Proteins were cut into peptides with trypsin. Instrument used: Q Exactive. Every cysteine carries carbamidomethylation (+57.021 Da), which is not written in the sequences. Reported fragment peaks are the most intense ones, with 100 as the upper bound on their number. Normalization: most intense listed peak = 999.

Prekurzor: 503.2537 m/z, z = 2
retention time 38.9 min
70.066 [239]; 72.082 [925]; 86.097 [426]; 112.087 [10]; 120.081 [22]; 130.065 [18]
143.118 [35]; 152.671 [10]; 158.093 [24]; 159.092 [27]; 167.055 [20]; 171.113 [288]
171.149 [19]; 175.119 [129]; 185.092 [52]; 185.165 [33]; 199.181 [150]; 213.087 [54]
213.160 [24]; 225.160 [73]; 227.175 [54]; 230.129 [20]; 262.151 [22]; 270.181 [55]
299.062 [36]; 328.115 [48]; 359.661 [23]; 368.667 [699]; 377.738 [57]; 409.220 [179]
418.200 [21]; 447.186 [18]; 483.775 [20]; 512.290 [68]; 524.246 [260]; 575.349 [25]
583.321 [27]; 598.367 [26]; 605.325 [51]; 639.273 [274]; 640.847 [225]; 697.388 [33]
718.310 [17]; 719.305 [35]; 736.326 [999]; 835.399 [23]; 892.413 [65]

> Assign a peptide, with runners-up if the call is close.
- LGVPDDFSR (high, 99%)

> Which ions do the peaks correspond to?
y1 at 175.119, y2 at 262.151, y3 at 409.220, y4 at 524.246, y5 at 639.273, y6 at 736.326, y6^2 at 368.667, y7 at 835.399, y7^2 at 418.200, y8 at 892.413, b2 at 171.113, b3 at 270.181, y1-NH3 at 158.093, y6-H2O at 718.310, y6-NH3 at 719.305, y6-H2O^2 at 359.661, a2 at 143.118, PD-CO internal at 185.092, PD internal at 213.087, PDD internal at 328.115, imm(P) at 70.066, imm(V) at 72.082, imm(L/I) at 86.097, imm(R-NH3) at 112.087, imm(F) at 120.081